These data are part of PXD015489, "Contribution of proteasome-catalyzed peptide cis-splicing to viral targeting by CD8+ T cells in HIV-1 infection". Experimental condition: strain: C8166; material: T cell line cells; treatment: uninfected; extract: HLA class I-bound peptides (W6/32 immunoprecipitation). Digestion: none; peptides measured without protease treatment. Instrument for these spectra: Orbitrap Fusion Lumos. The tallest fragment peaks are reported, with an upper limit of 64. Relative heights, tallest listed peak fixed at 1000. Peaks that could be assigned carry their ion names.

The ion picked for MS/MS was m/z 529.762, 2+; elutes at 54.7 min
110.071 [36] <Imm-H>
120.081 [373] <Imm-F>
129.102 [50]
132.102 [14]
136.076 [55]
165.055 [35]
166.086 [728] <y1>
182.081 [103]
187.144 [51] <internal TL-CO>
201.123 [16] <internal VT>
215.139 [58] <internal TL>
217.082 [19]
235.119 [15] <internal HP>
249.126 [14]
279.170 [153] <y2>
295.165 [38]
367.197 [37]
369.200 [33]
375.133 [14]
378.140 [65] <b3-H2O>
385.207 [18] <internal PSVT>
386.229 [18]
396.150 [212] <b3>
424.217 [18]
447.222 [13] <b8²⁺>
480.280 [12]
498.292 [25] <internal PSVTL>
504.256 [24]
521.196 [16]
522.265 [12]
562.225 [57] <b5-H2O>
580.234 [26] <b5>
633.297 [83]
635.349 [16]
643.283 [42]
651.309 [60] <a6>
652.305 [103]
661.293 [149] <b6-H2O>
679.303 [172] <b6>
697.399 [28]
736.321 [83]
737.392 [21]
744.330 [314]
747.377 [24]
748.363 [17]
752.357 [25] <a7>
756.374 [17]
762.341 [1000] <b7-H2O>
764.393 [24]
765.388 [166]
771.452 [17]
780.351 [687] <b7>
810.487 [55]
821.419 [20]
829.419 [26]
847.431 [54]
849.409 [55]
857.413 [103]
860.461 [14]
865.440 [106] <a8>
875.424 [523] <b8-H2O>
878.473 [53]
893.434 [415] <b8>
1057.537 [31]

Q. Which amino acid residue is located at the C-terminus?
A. Residue: phenylalanine (F).

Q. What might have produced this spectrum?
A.
1) EEHPSVTLF (0.99)

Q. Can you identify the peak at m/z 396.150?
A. m/z 396.150: b3, the first 3 residues (EEH), charge 1+.

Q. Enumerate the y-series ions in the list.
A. y1 and y2.